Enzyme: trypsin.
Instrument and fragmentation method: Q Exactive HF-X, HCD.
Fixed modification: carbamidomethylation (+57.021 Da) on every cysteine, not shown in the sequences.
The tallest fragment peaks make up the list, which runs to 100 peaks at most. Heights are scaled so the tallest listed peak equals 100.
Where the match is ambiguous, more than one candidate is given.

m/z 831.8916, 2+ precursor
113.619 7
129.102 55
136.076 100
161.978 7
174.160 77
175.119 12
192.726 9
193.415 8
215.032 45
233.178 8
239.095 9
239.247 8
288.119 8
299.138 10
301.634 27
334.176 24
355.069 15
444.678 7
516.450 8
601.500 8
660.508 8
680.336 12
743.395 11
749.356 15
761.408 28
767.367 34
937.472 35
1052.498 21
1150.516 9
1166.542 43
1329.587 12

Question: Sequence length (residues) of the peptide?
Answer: The peptide has 14 residues.

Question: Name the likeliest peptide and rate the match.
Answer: LGYYNDGLSYLNDR [almost certain, 99%]

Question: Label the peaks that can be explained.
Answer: 175.119 (y_1+), 680.336 (y_5+), 767.367 (y_6+), 937.472 (y_8+), 1052.498 (y_9+), 1166.542 (y_10+), 334.176 (b_3+), 749.356 (y_6-H2O+), 136.076 (imm(Y))

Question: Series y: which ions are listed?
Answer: y1, y5, y6, y8, y9 and y10.

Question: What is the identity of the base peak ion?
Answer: The peak at m/z 136.076 belongs to imm(Y), i.e. the immonium ion of tyrosine.